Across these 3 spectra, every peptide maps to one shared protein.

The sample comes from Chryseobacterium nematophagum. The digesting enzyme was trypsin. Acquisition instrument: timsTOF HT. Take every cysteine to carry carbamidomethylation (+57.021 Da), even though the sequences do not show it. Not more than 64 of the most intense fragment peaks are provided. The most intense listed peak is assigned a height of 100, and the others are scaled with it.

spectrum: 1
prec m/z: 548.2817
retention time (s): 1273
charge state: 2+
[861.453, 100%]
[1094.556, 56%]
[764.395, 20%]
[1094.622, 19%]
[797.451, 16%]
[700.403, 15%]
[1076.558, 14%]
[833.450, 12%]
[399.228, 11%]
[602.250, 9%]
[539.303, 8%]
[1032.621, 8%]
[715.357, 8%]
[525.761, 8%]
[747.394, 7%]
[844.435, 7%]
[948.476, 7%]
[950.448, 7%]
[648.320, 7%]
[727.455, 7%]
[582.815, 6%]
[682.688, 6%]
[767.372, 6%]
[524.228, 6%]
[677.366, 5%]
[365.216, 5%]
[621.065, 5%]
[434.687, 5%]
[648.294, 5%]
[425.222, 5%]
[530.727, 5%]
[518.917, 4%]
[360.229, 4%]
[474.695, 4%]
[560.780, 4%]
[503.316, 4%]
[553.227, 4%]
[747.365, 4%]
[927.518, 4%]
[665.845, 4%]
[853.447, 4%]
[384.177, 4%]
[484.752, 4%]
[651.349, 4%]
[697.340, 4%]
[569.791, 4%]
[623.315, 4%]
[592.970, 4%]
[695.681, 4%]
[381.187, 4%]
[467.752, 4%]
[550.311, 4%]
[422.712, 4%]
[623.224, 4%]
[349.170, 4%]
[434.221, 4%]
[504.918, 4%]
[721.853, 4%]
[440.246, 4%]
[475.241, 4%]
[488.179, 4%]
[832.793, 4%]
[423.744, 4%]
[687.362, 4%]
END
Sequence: FSPNM[+15.9949]DKLK
Confidence: fairly high
Not ruled out: none
Peak assignments:
mz,ion
422.712,y7-NH3++
503.316,y4
700.403,y6-CH4SO
747.365,y6-NH3
764.395,y6
797.451,y7-CH4SO
844.435,y7-NH3
861.453,y7
948.476,y8

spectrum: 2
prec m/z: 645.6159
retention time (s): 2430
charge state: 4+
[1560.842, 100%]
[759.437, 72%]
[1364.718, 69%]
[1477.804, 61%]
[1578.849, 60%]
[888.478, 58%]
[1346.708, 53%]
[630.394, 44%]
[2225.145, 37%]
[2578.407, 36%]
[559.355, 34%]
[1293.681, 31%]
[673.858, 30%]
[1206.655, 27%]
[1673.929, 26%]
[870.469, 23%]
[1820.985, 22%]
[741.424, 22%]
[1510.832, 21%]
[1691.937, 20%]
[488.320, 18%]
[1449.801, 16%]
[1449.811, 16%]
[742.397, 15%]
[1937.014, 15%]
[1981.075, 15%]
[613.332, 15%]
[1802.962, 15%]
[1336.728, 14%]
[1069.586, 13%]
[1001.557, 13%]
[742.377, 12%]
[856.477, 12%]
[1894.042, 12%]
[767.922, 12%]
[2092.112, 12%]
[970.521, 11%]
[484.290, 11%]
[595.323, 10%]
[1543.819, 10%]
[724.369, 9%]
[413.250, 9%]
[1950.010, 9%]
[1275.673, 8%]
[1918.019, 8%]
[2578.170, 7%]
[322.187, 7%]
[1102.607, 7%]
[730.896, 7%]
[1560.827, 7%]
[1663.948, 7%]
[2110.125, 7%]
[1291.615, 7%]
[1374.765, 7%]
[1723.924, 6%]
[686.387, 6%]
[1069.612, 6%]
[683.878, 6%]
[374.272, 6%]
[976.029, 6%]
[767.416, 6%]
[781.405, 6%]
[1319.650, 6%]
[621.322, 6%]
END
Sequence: KIIDESGLNVHSAITLEEAANKVK
Confidence: fairly high
Not ruled out: none
Peak assignments:
mz,ion
374.272,y3
413.250,int ANKV
488.320,y4
559.355,y5
630.394,y6
673.858,b13-H2O++
730.896,b14-NH3++
741.424,y7-H2O
759.437,y7
856.477,b8
870.469,y8-H2O
888.478,y8
970.521,b9
1001.557,y9
1069.586,b10
1102.607,y10
1206.655,b11
1275.673,b12-H2O
1293.681,b12
1336.728,a13
1346.708,b13-H2O
1364.718,b13
1449.811,a14
1477.804,b14
1510.832,y14
1560.842,b15-H2O
1578.849,b15
1663.948,a16
1673.929,b16-H2O
1691.937,b16
1723.924,y16
1802.962,b17-H2O
1820.985,b17
1894.042,y18
1950.010,b18
1981.075,y19
2092.112,b20
2110.125,y20
2225.145,y21

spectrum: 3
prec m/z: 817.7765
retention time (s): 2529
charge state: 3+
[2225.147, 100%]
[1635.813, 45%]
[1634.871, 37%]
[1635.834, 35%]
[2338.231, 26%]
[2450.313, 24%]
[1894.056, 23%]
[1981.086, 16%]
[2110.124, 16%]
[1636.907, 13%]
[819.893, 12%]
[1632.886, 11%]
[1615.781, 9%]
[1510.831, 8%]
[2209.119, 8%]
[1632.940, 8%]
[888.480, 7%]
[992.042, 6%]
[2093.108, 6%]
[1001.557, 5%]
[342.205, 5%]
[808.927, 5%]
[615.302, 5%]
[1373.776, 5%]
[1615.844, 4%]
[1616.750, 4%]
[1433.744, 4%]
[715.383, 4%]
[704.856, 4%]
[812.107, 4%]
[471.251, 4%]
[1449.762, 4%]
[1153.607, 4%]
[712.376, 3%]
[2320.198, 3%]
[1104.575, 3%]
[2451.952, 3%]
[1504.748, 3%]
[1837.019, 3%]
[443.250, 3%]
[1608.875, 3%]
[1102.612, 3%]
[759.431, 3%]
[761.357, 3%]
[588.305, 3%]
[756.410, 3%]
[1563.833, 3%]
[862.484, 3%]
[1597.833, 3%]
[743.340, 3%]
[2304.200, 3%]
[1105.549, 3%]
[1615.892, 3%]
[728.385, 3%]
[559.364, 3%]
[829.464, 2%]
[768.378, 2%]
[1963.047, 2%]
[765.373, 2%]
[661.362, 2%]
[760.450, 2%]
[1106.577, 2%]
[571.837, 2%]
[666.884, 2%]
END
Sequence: IIDESGLNVHSAITLEEAANKVK
Confidence: high
Not ruled out: none
Peak assignments:
mz,ion
342.205,b3
443.250,a4
471.251,b4
559.364,y5
615.302,b6
728.385,b7
759.431,y7
812.107,p-NH3+++
862.484,y16++
888.480,y8
1001.557,y9
1102.612,y10
1104.575,y21-NH3++
1373.776,y13
1433.744,b14-NH3
1510.831,y14
1563.833,b15
1837.019,y17
1894.056,y18
1963.047,y19-H2O
1981.086,y19
2093.108,y20-NH3
2110.124,y20
2225.147,y21
2320.198,y22-H2O
2338.231,y22

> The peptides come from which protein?
Succinate--CoA ligase [ADP-forming] subunit beta (sucC, A0A3M7L5H1).

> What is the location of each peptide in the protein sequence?
FSPNMDKLK (66-74), KIIDESGLNVHSAITLEEAANKVK (369-392), IIDESGLNVHSAITLEEAANKVK (370-392).

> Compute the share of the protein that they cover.
33 of 396 amino acid residues (8%).